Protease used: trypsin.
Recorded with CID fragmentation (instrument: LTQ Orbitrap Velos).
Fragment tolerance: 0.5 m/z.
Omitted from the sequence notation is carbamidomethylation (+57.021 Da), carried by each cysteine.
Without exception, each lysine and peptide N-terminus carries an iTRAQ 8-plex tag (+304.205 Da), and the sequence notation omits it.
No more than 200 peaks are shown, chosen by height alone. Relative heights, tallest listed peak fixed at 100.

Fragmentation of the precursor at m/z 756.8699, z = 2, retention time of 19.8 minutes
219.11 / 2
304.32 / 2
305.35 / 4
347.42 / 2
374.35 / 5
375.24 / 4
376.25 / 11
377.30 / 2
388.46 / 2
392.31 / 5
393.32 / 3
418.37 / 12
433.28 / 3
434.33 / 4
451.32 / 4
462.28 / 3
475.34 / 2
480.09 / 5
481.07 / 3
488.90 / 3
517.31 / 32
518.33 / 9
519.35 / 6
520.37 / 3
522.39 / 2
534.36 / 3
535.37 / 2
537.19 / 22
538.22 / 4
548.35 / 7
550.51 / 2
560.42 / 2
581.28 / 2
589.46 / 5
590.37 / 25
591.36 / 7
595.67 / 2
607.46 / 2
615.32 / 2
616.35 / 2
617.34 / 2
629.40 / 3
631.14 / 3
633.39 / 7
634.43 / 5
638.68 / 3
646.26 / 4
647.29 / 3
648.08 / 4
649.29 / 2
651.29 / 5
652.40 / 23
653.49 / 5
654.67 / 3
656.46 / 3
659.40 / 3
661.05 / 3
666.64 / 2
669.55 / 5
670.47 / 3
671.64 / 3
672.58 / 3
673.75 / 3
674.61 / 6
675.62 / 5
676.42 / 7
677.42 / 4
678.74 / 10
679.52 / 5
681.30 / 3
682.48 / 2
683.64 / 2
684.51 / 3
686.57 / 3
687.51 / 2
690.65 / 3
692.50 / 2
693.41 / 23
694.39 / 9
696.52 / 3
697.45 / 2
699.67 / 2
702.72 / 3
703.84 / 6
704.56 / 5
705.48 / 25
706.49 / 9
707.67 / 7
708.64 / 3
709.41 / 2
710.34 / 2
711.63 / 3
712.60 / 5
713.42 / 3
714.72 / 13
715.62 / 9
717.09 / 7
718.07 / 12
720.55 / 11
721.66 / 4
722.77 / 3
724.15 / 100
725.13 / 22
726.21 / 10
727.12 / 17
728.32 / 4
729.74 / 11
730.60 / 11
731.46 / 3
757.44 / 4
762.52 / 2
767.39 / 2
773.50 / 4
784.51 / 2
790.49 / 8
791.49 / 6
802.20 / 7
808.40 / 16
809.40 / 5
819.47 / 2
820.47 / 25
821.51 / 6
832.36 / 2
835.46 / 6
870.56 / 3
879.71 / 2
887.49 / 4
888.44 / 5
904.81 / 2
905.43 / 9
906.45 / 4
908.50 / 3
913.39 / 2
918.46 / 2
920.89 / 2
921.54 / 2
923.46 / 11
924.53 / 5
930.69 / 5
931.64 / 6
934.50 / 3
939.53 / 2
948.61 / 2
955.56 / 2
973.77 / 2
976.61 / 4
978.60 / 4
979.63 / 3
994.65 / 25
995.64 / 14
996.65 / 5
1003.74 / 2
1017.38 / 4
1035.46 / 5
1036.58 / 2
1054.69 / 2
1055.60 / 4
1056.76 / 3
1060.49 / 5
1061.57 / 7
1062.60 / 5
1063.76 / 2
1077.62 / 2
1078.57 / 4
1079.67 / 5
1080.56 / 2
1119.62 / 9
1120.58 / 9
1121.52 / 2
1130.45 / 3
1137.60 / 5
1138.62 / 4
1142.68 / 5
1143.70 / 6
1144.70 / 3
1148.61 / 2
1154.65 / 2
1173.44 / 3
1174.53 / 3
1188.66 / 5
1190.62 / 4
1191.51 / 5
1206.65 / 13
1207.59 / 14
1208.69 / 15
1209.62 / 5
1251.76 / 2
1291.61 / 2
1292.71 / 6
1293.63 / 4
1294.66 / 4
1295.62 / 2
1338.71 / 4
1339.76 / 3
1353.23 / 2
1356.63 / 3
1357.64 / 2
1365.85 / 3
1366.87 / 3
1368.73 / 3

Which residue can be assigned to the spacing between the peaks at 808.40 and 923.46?
The peaks are 115.06 apart, matching aspartate (D) with residue mass 115.03.

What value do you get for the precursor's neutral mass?
1511.725 Da [(m/z − 1.00728) × 2].

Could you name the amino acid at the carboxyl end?
That is arginine (R).

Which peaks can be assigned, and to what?
376.25 → y2-NH3
377.30 → y2-NH3 M+1
418.37 → b1
475.34 → b2
517.31 → b7++
537.19 → y4
538.22 → y4 M+1
590.37 → b3
591.36 → b3 M+1
693.41 → y5
694.39 → y5 M+1
705.48 → b4
706.49 → b4 M+1
808.40 → y6
809.40 → y6 M+1
820.47 → b5
821.51 → b5 M+1
905.43 → y7-H2O
923.46 → y7
924.53 → y7 M+1
976.61 → b6
1120.58 → b8
1121.52 → b8 M+1
1338.71 → b9
1339.76 → b9 M+1

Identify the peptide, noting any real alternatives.
1. IGDDDRGSW(diox)R (prob. 90%)

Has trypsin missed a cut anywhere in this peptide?
After R6; 1 in total.